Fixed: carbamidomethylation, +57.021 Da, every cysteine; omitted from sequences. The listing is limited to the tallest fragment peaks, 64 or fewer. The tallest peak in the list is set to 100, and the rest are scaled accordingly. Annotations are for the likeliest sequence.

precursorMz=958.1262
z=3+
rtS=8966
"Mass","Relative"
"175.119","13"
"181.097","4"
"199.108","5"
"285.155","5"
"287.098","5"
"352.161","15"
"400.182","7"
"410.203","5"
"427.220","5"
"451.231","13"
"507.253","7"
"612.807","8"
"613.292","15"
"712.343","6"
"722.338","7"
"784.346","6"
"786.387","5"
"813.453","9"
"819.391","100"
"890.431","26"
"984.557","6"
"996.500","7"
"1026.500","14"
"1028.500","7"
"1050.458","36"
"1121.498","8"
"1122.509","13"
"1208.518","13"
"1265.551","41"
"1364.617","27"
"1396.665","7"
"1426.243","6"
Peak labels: y9+ 819.391 | y14+ 1265.551 | y11+ 1050.458 | y15+ 1364.617 | y10+ 890.431 | b4-H2O+ 352.161 | y1+ 175.119 | b5-H2O+ 451.231 | y13+ 1208.518 | y12+ 1121.498 | y8+ 722.338 | y5+ 507.253 | b10+ 996.500 | internal-LDNG 400.182 | b8+ 784.346 | internal-PT 199.108 | internal-DNG 287.098 | y9++ 410.203 | internal-NGI 285.155 | internal-PTVE 427.220 | internal-PT-H2O 181.097
ID: GNPTVEADVILDNGIVGSACAPSGASTGSR (confidence 90%)
Cleavages seen: 12 of 29 | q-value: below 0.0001 | From protein: Enolase (eno, Q9HXZ5) | Neutral mass: 2871.357 Da | Order taken from the database: G1-D8, V9-I10, L11-I15, S23-A25, S26-S29

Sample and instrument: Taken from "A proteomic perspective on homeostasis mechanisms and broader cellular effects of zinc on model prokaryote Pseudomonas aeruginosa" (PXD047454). The origin of the sample is Pseudomonas aeruginosa PAO1. Recorded for this sample: material: cells; medium: M9 minimal medium; time: 16 h (mid-log phase). The protein sample was treated with trypsin for digestion. Run on Q Exactive.